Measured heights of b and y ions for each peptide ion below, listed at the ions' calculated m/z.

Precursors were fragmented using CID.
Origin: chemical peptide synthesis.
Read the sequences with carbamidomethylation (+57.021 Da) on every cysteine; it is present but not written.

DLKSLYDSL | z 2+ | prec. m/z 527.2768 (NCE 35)
461.729: 100 <b8++>, 497.224: 83 <y4>, 557.329: 81 <b5>,
825.435: 81 <y7>, 720.393: 78 <b6>, 922.452: 78 <b8>,
835.420: 64 <b7>, 697.340: 50 <y6>, 229.118: 44 <b2>,
219.134: 31 <y2>, 334.161: 31 <y3>, 357.213: 25 <b3>,
444.245: 11 <b4>, 610.308: 8 <y5>, 469.763: 6 <y8++>,
413.221: 3 <y7++>, 418.213: 3 <b7++>

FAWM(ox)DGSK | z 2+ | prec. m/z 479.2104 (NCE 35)
739.308: 100 <y6>, 370.158: 27 <y6++>, 219.113: 26 <b2>,
810.345: 14 <y7>, 553.229: 13 <y5>, 811.308: 7 <b7>,
405.192: 6 <b3>, 406.193: 6 <y4>, 667.254: 6 <b5>,
291.166: 5 <y3>, 552.228: 2 <b4>

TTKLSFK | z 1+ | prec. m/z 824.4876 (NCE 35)
678.382: 100 <b6>, 531.314: 50 <b5>, 444.282: 45 <b4>,
494.297: 31 <y4>, 622.392: 30 <y5>, 381.213: 25 <y3>,
331.198: 10 <b3>, 723.440: 6 <y6>, 294.181: 5 <y2>

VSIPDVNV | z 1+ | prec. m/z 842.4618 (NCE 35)
543.277: 100 <y5>, 611.340: 12 <b6>, 656.361: 11 <y6>,
725.383: 6 <b7>, 512.271: 2 <b5>, 331.198: 1 <y3>

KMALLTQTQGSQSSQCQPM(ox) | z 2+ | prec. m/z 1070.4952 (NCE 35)
1877.884: 100 <b17>, 1015.560: 49 <b9>, 1287.673: 37 <b12>,
1125.430: 32 <y10>, 1354.536: 28 <y12>, 786.454: 26 <b7>,
939.446: 24 <b17++>, 1589.795: 24 <b15>, 1374.705: 22 <b13>,
887.502: 21 <b8>, 1583.642: 20 <y14>, 557.348: 19 <b5>,
987.972: 18 <b18++>, 1749.826: 18 <b16>, 853.318: 16 <y7>,
1159.614: 16 <b11>, 1253.489: 16 <y11>, 1461.737: 14 <b14>,
1482.595: 12 <y13>, 658.396: 11 <b6>, 981.376: 11 <y8>,
1696.727: 10 <y15>, 551.195: 8 <y4>, 766.286: 8 <y6>,
444.264: 7 <b4>, 679.254: 6 <y5>, 1880.848: 4 <y17>,
391.165: 3 <y3>, 875.417: 3 <b16++>, 1809.811: 3 <y16>,
331.180: 1 <b3>, 687.856: 1 <b13++>